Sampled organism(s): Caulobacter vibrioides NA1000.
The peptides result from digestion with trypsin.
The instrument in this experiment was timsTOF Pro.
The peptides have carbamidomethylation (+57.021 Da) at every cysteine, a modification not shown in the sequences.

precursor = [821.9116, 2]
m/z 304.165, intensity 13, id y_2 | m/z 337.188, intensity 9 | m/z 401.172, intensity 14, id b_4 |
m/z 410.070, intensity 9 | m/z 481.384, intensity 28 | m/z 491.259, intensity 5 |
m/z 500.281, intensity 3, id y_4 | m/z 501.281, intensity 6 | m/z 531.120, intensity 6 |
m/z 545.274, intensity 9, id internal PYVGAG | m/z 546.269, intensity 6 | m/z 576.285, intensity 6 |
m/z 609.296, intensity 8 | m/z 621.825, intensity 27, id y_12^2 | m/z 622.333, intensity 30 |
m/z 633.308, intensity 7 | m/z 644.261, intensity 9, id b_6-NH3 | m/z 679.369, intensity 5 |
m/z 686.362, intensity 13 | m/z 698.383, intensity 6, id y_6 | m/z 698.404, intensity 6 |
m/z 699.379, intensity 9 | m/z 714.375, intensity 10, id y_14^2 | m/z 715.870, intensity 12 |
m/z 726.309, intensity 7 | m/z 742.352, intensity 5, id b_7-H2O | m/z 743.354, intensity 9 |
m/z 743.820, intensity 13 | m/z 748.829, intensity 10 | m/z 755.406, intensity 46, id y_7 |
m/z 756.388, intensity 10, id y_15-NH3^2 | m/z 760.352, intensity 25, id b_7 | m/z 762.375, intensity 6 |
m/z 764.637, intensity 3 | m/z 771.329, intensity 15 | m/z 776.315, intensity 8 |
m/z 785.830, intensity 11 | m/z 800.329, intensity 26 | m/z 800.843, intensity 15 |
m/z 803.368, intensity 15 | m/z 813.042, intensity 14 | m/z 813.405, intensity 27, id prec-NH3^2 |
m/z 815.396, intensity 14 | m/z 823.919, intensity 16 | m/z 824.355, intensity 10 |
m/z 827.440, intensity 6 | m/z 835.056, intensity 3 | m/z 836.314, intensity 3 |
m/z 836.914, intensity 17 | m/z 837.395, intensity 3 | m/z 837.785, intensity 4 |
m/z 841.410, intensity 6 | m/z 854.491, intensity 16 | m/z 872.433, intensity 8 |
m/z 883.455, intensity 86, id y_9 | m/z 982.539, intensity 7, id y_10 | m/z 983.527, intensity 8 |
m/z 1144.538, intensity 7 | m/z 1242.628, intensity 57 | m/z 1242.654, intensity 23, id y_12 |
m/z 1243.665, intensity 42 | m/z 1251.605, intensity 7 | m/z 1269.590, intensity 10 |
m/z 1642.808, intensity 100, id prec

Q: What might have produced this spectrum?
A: NTGQPYVGAGPTPVER, 99%

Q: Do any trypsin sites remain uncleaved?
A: The peptide contains none.

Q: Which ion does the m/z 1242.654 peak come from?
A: You are looking at y_12 at m/z 1242.654, which corresponds to the last 12 residues (PYVGAGPTPVER), charge 1+.

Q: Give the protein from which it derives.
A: TonB-dependent receptor (CCNA_01869, A0A0H3C7M0), residues 249 to 264.

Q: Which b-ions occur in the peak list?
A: b4 and b7.